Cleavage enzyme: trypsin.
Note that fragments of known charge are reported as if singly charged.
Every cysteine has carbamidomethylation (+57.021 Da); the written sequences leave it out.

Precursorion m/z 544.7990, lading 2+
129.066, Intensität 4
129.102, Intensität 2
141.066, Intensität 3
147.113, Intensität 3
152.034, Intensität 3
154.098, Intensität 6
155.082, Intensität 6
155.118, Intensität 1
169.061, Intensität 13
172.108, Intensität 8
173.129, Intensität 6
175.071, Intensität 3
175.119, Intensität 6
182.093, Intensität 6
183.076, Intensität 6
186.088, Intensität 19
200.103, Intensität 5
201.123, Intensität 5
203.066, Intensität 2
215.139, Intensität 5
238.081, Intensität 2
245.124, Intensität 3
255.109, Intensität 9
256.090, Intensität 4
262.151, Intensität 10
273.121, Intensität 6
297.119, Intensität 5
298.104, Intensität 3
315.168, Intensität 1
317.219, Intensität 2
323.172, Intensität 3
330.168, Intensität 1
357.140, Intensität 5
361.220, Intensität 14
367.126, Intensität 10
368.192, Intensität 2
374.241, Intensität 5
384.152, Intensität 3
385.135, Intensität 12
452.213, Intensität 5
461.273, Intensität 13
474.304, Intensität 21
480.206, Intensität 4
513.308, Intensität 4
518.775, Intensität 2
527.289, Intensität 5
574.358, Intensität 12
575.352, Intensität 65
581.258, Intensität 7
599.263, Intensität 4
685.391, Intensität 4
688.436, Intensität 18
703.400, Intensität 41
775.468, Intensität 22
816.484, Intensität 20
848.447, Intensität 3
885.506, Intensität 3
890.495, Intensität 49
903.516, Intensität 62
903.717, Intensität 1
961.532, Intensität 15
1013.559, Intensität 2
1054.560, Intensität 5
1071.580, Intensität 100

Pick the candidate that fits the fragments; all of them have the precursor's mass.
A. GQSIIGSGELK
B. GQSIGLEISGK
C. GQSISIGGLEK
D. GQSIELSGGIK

Result: D, GQSIELSGGIK.

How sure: 0.99
Identified fragments: {"129.10": "y1-H2O", "147.11": "y1", "169.06": "b2-NH3", "186.09": "b2", "245.12": "a3", "255.11": "b3-H2O", "273.12": "b3", "315.17": "int LSGG", "317.22": "y3", "330.17": "int SIE", "368.19": "b4-H2O", "374.24": "y4", "461.27": "y5", "574.36": "y6", "685.39": "y7-H2O", "703.40": "y7", "816.48": "y8", "885.51": "y9-H2O", "903.52": "y9", "1013.56": "y10-H2O"}